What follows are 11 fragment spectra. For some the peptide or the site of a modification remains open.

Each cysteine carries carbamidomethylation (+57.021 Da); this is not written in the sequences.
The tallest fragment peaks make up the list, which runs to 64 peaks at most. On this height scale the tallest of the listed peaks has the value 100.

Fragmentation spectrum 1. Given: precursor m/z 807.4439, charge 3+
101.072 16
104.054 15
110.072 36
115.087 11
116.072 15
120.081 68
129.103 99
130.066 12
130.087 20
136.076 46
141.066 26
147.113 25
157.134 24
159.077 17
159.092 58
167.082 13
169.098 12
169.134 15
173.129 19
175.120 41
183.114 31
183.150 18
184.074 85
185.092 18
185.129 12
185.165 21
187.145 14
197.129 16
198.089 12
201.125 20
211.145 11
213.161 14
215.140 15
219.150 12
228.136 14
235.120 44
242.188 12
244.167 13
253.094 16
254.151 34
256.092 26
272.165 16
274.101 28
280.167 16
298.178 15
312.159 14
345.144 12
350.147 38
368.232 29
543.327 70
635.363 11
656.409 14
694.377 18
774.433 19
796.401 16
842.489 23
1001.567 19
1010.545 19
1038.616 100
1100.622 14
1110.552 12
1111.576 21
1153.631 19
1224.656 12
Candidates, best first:
1. LKIQEVGQGTAALTTLMNEFKK | 90%
Calculated mass: 2419.3145 Da
Precursor error: -1.9 ppm
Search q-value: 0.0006
Protein: Probable endonuclease LCL3 (NCU02134, Q7SE42)
Order not fixed by the main ion series: L1-K2, I3-A12, T15-L16, M17-K21
Identified fragments: Imm-Q at 101.072 | Imm-M at 104.054 | Imm-F at 120.081 | y1-H2O at 129.103 | y1-NH3 at 130.087 | y1 at 147.113 | b3-H2O++ at 169.134 | b2 at 242.188 | b5-NH3++ at 298.178 | y6 at 796.401 | y8 at 1010.545 | y9 at 1111.576 | y10 at 1224.656

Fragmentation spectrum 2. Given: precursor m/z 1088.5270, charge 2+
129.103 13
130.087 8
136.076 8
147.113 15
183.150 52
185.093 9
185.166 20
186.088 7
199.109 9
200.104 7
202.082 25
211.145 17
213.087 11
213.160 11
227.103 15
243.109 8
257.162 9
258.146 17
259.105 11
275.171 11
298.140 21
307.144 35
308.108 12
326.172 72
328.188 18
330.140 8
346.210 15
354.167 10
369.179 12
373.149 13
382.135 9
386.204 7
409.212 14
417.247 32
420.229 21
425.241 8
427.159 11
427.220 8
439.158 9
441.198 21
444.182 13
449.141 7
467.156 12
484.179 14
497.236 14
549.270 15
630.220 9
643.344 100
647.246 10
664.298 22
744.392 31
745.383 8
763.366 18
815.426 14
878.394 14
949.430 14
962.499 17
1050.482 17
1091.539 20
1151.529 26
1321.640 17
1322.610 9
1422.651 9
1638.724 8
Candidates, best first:
1. VLDPIDTTGLTTADVDELCK | 90%
Calculated mass: 2175.0617 Da
Precursor error: -10.2 ppm
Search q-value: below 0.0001
Protein: 1-acyl-sn-glycerol-3-phosphate acyltransferase (NCU00168, Q7RXP0)
Order not fixed by the main ion series: V1-L2, I5-T8, G9-L10
Identified fragments: y1-H2O at 129.103 | y1-NH3 at 130.087 | y1 at 147.113 | a2 at 185.166 | b2 at 213.160 | y2 at 307.144 | int. LDP at 326.172 | b3 at 328.188 | y3 at 420.229 | b4 at 425.241 | int. PIDT at 427.220 | int. DPID at 441.198 | y4 at 549.270 | y5 at 664.298 | y6 at 763.366 | y7 at 878.394 | y8 at 949.430 | y9 at 1050.482 | y10 at 1151.529 | y12 at 1321.640

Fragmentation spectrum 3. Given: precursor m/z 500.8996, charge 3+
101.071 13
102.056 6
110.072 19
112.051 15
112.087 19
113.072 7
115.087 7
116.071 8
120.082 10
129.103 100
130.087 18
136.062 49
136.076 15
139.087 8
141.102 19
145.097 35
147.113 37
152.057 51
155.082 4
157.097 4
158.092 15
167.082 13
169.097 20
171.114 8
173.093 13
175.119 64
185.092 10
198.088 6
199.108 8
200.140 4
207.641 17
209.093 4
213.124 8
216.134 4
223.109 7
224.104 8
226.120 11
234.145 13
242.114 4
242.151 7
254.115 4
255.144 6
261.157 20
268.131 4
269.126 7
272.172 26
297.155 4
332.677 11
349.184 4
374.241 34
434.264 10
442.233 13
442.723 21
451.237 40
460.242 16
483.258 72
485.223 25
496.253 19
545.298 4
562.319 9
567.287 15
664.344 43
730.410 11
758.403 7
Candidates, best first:
1. S[Phospho]PSAQSAKPAFSSR | 60%
2. SPS[Phospho]AQSAKPAFSSR | 20%
3. SPSAQS[Phospho]AKPAFSSR | 15%
Protein: PNPLA domain-containing protein (NCU04670, V5ILW7)
Identified fragments, assuming the first: Imm-Q at 101.071 | Imm-R-NH3 at 112.087 | Imm-F at 120.082 | y1-NH3 at 158.092 | b2-H3PO4 at 167.082 | y1 at 175.119 | b3-H3PO4 at 254.115 | y6++ at 332.677 | y3 at 349.184 | y4 at 496.253 | y5 at 567.287 | y6 at 664.344

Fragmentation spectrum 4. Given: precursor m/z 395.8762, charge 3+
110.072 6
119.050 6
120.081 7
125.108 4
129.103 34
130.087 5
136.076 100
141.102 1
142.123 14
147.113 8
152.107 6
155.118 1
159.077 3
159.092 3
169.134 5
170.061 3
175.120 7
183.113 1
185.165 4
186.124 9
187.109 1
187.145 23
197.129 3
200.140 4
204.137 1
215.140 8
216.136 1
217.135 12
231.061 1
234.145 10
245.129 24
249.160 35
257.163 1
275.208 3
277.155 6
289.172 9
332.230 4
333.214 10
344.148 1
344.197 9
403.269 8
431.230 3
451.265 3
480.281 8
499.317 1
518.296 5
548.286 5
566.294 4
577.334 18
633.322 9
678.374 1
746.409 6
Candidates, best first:
1. YLYLDDAGKK | 99%
Calculated mass: 1184.6077 Da
Precursor error: -0.8 ppm
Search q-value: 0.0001
Protein: Acetyl-CoA carboxylase (NCU08535, Q7SBL5)
Order not fixed by the main ion series: Y1-L2
Identified fragments: y1-H2O at 129.103 | y1-NH3 at 130.087 | Imm-Y at 136.076 | y1 at 147.113 | int. GK at 186.124 | int. DD at 231.061 | a2 at 249.160 | int. AGK at 257.163 | y2 at 275.208 | b2 at 277.155 | y3 at 332.230 | int. LDD at 344.148 | y4 at 403.269 | y5 at 518.296 | y6 at 633.322 | y7 at 746.409

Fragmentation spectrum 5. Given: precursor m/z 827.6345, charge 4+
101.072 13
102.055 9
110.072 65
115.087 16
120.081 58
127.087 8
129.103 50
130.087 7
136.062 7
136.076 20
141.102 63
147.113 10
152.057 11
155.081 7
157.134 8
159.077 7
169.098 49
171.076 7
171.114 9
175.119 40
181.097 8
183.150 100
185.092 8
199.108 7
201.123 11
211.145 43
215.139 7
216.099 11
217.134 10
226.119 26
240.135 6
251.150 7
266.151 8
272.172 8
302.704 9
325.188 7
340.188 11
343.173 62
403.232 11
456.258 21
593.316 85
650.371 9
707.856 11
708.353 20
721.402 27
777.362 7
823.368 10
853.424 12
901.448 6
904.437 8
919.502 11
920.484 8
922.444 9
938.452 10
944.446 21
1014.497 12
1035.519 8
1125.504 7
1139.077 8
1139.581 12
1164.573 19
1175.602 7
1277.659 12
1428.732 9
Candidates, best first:
1. PAPIEEGS[Phospho]NTPGRQSPGHHIELVDDHPSPR selected as M+1 | 90%
Calculated mass: 3305.5215 Da
Order not fixed by the main ion series: P1-A2, I4-S15, P16-H18, P27-S28
Identified fragments: Imm-Q at 101.072 | Imm-E at 102.055 | Imm-H at 110.072 | a2 at 141.102 | b2 at 169.098 | y1 at 175.119 | b3 at 266.151 | y2 at 272.172 | int. PIE at 340.188 | y4 at 456.258 | y5 at 593.316 | y12++ at 707.856 | y6 at 708.353 | y7 at 823.368 | y15++ at 853.424 | y8-H2O at 904.437 | y8 at 922.444 | y9 at 1035.519 | y10 at 1164.573 | y11 at 1277.659

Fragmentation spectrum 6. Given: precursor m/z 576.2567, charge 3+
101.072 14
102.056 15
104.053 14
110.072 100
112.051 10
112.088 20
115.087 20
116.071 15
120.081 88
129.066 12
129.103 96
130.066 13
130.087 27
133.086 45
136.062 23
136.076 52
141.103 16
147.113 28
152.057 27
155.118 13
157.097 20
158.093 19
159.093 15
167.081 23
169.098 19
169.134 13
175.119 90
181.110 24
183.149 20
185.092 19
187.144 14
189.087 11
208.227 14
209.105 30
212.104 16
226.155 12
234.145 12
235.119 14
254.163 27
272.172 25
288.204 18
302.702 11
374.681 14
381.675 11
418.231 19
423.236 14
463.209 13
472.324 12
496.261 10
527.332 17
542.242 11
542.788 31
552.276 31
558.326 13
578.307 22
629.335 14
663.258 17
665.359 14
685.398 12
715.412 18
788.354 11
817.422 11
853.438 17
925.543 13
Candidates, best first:
1. RGS[Phospho]VNS[Phospho]ISTIETFR | 95%
Calculated mass: 1725.7488 Da
Precursor error: -0.3 ppm
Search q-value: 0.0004
Protein: Uncharacterized protein (NCU02656, Q7SH72)
Order not fixed by the main ion series: R1-I7, S8-T9, T12-F13
Identified fragments: Imm-E at 102.056 | Imm-R-NH3 at 112.088 | Imm-F at 120.081 | y1-NH3 at 158.093 | y1 at 175.119 | y3 at 423.236 | b5-H3PO4 at 496.261 | y4 at 552.276 | b6-H3PO4 at 663.258 | y5 at 665.359 | y7 at 853.438

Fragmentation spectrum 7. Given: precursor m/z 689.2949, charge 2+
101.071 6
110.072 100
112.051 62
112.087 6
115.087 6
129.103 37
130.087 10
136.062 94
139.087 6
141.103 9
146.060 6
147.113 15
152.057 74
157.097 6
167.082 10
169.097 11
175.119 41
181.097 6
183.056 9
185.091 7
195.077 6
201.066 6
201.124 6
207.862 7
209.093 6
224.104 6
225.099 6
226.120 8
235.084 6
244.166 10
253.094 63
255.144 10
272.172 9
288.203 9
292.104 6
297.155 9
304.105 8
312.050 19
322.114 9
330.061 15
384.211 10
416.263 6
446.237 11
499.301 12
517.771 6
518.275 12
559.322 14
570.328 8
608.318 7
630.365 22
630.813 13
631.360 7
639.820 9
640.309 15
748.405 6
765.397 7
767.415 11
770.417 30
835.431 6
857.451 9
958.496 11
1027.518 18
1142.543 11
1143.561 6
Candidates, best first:
1. HDS[Phospho]TSPGAELQR | 95%
Calculated mass: 1376.5722 Da
Precursor error: +2.2 ppm
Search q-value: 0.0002
Protein: Rho1 (rho-4, V5IP74)
Order not fixed by the main ion series: H1-D2, P6-E9, L10-Q11
Identified fragments: Imm-Q at 101.071 | Imm-H at 110.072 | Imm-R-NH3 at 112.087 | y1 at 175.119 | a2 at 225.099 | int. PGA at 226.120 | b2-H2O at 235.084 | b2 at 253.094 | b3-H3PO4 at 322.114 | y3 at 416.263 | precursor-H3PO4++ at 640.309 | y7 at 770.417 | y8 at 857.451 | y9 at 958.496 | y10-H3PO4 at 1027.518 | y11-H3PO4 at 1142.543

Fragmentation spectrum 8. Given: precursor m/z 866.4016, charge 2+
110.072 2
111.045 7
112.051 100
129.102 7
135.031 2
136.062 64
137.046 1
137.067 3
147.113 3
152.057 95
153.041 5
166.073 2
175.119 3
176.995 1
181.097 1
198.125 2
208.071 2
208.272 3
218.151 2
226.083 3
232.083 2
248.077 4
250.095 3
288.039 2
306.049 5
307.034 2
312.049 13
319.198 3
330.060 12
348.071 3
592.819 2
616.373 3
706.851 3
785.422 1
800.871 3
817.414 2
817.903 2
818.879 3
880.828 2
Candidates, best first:
1. KS[Phospho]STM[Oxidation]SGVNQPTVTAK | 35%
2. KSSTM[Oxidation]S[Phospho]GVNQPTVTAK | 20%
3. KSS[Phospho]TM[Oxidation]SGVNQPTVTAK | 15%
4. KSST[Phospho]M[Oxidation]SGVNQPTVTAK | 10%
5. none of these | 20%
Protein: Uncharacterized protein (NCU09370, V5IQW5)
Identified fragments, assuming the first: y1-H2O at 129.102 | y1 at 147.113 | b2-H3PO4 at 198.125 | y2 at 218.151 | y3 at 319.198 | y6 at 616.373 | precursor-H3PO4++ at 817.414

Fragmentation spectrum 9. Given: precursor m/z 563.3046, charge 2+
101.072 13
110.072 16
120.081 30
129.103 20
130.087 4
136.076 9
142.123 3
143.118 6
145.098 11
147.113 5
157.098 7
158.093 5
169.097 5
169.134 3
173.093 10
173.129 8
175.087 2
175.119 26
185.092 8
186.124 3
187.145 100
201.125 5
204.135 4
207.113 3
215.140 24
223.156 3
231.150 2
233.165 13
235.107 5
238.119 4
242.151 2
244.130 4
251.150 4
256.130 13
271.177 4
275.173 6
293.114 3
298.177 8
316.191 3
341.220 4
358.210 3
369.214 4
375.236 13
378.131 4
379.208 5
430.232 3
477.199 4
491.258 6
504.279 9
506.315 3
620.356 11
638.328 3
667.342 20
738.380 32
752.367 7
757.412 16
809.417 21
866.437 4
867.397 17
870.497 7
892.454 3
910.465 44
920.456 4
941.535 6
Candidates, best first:
1. TLTAAYESIR selected as M+1 | 90%
Calculated mass: 1123.5873 Da
Order not fixed by the main ion series: T1-L2, S8-I9
Identified fragments: Imm-Y at 136.076 | int. TA-CO at 145.098 | y1-NH3 at 158.093 | int. TA at 173.093 | int. SI-CO at 173.129 | y1 at 175.119 | a2 at 187.145 | int. SI at 201.125 | int. AY-CO at 207.113 | b2 at 215.140 | int. AY at 235.107 | int. TAA at 244.130 | y2-NH3 at 271.177 | int. YE at 293.114 | b3-H2O at 298.177 | b3 at 316.191 | y3-NH3 at 358.210 | b4-H2O at 369.214 | y3 at 375.236 | y4 at 504.279 | y5 at 667.342 | y6 at 738.380 | y7 at 809.417 | y8-H2O at 892.454 | y8 at 910.465

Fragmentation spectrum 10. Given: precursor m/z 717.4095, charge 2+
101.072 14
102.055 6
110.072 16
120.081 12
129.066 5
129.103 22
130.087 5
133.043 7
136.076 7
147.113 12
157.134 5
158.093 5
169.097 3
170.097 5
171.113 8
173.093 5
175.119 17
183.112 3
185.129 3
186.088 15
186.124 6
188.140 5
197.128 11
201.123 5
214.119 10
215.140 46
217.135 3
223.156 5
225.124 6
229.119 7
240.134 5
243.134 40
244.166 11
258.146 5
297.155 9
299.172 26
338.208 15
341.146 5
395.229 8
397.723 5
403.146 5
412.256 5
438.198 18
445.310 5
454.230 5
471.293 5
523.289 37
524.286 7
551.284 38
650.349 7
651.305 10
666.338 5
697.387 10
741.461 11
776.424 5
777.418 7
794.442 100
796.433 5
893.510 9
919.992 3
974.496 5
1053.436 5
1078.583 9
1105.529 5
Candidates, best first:
1. ELLGQVPPENLPK | 90%
Calculated mass: 1432.7926 Da
Precursor error: +8.3 ppm
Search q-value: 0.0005
Protein: Sec14 cytosolic factor (NCU02263, Q7S5A2)
Order not fixed by the main ion series: E1-L2, G4-Q5, P8-E9, N10-L11
Identified fragments: Imm-Q at 101.072 | a1 at 102.055 | y1-H2O at 129.103 | y1-NH3 at 130.087 | y1 at 147.113 | int. GQ-CO at 158.093 | int. LG at 171.113 | int. GQ at 186.088 | int. VP at 197.128 | a2 at 215.140 | b2-H2O at 225.124 | b2 at 243.134 | y2 at 244.166 | int. LGQ at 299.172 | b3-H2O at 338.208 | int. PEN at 341.146 | b4-H2O at 395.229 | y7++ at 397.723 | int. LLGQ at 412.256 | int. PPEN at 438.198 | int. PENL at 454.230 | y4 at 471.293 | b5-H2O at 523.289 | int. PPENL at 551.284 | y6 at 697.387 | y7-H2O at 776.424 | y7-NH3 at 777.418 | y7 at 794.442 | y8 at 893.510 | y10 at 1078.583

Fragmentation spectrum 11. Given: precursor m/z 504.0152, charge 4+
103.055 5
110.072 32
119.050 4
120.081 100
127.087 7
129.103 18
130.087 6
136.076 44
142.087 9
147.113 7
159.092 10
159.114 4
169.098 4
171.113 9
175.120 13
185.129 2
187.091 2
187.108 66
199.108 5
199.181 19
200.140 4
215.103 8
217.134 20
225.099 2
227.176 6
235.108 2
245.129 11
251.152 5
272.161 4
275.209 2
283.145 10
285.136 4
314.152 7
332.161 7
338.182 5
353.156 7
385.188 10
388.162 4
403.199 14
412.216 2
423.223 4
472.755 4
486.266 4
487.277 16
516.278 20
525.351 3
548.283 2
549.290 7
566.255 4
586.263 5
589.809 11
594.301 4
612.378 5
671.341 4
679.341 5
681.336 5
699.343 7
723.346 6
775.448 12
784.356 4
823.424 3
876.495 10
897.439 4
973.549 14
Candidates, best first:
1. DVPFSAIYFPTYSHLKK | 99%
Calculated mass: 2012.0407 Da
Precursor error: -4.5 ppm
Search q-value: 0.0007
Protein: Mitochondrial aspartate-glutamate transporter AGC1 (NCU01241, Q1K816)
Order not fixed by the main ion series: D1-V2, P3-F9, H14-L15
Identified fragments: Imm-H at 110.072 | Imm-F at 120.081 | y1-H2O at 129.103 | y1-NH3 at 130.087 | Imm-Y at 136.076 | y1 at 147.113 | int. PT-CO at 171.113 | int. AI at 185.129 | a2 at 187.108 | int. PT at 199.108 | b2 at 215.103 | int. PF-CO at 217.134 | int. SH at 225.099 | int. FS at 235.108 | int. PF at 245.129 | int. HL at 251.152 | int. SAI at 272.161 | y2 at 275.209 | int. PFS-H2O at 314.152 | int. PFS at 332.161 | int. SHL at 338.182 | int. YSH at 388.162 | int. PFSA at 403.199 | y8++ at 487.277 | y4 at 525.351 | int. PTYSH at 586.263 | y5 at 612.378 | int. PFSAIY at 679.341 | int. PTYSHL at 699.343 | y6 at 775.448 | y7 at 876.495 | y8 at 973.549

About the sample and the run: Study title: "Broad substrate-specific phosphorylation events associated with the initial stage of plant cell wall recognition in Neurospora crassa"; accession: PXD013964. The origin of the sample is Neurospora crassa. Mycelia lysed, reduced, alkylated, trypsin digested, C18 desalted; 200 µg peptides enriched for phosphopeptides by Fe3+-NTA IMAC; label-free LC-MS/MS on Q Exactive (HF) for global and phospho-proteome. The proteins had been digested by trypsin.